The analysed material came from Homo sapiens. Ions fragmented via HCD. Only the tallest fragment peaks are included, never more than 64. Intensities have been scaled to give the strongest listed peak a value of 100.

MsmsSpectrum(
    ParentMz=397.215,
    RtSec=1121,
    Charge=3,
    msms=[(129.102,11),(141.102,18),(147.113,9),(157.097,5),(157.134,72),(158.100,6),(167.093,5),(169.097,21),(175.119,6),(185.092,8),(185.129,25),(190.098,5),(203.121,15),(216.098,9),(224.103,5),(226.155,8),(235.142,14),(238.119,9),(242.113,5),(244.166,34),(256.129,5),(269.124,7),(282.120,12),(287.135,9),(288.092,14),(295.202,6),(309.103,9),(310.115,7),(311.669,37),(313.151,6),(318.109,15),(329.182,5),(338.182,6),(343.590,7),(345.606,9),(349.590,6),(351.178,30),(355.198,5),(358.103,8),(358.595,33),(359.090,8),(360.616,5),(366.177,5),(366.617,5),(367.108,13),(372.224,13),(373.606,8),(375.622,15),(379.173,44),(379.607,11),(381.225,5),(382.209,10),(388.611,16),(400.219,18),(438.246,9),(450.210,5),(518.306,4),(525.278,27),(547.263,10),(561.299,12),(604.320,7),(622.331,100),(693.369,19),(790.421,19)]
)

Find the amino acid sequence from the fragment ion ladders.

Converting the precursor at m/z 397.215 (3+) to neutral mass gives 1188.623 Da.

y series from the C-terminal end, starting value H2O + H+ (19.018):
y1 147.113: +128.095 = K
y2 244.166: +97.053 = P
y3 381.225: +137.059 = H
y4 438.246: +57.021 = G
y5 525.278: +87.032 = S
y6 622.331: +97.053 = P
y7 693.369: +71.038 = A
y8 790.421: +97.052 = P
What is left from the last y ion to MH+: 399.21 = an open gap

The b ladder begins at 1.007 (a proton) and is read from the N-terminus:
b2 185.129: +184.122 = a gap, perhaps A + L/I
b 400.219: +215.090 = a gap, perhaps N + T, or Q + S

These steps get as far as [gap 184.122][gap 215.090]PAPSGHPK, leaving the gaps open.

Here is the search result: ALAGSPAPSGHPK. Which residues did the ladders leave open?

The gap of 184.122 is AL, calculated 184.121.
The gap of 215.090 is AGS, calculated 215.091.
Calculated mass 1188.625 Da; observed 1188.623 Da.

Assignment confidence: 0.99
Explained peaks: {"622.331": "y6", "157.134": "a2", "379.173": "internal PSGH", "311.669": "y6^2", "244.166": "y2", "525.278": "y5", "185.129": "b2", "169.097": "internal PA", "693.369": "y7", "790.421": "y8", "141.102": "internal PA-CO", "400.219": "b5", "372.224": "a5", "282.120": "internal SGH", "129.102": "y1-H2O", "547.263": "internal PAPSGH", "382.209": "b5-H2O", "238.119": "internal SPA-H2O", "216.098": "internal AGS", "438.246": "y4", "147.113": "y1", "226.155": "y2-H2O", "185.092": "internal SP", "604.320": "y6-H2O", "313.151": "internal AGSP", "338.182": "y7-H2O^2", "256.129": "internal SPA", "242.113": "internal GSP", "157.097": "internal SP-CO", "381.225": "y3", "224.103": "internal GSP-H2O", "329.182": "internal LAGS"}